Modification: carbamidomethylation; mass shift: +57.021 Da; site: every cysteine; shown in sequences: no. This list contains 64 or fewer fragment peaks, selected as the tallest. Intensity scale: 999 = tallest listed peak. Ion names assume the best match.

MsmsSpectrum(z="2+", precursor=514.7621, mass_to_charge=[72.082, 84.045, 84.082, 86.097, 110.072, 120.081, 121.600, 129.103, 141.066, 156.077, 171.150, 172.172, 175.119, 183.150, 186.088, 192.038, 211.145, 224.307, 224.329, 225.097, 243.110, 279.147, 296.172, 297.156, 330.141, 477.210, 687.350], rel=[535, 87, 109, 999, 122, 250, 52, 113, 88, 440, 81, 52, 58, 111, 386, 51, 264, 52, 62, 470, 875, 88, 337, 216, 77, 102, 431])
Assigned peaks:
  86.097 imm L/I
  243.110 b3
  72.082 imm V
  225.097 b3-H2O
  156.077 y1
  687.350 y6
  186.088 b2
  211.145 internal PL
  120.081 imm F
  110.072 imm H
  183.150 internal PL-CO
  477.210 y4
  330.141 y3
Match: ANGVPLFSSH
Estimated confidence: confident
Alternatives: -
Molecular formula: C46H69N13O14
Monoisotopic mass: 1027.5087 Da
Share of listed intensity explained: 78%
From protein: Fructose-bisphosphate aldolase (SMACR_08213, A0A8S8ZDL3)
Location: 135-144
Organism: Sordaria macrospora
Measured neutral mass: 1027.510 Da
Peptide ends: one end was not made by the enzyme

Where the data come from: Source species: Sordaria macrospora. Experimental condition: material: mycelium, biotin affinity-enriched proteins; medium: Biomalt maize medium. Enzymatic digestion was performed using trypsin. Instrument | Q Exactive HF. Note that fragments of known charge are reported as if singly charged.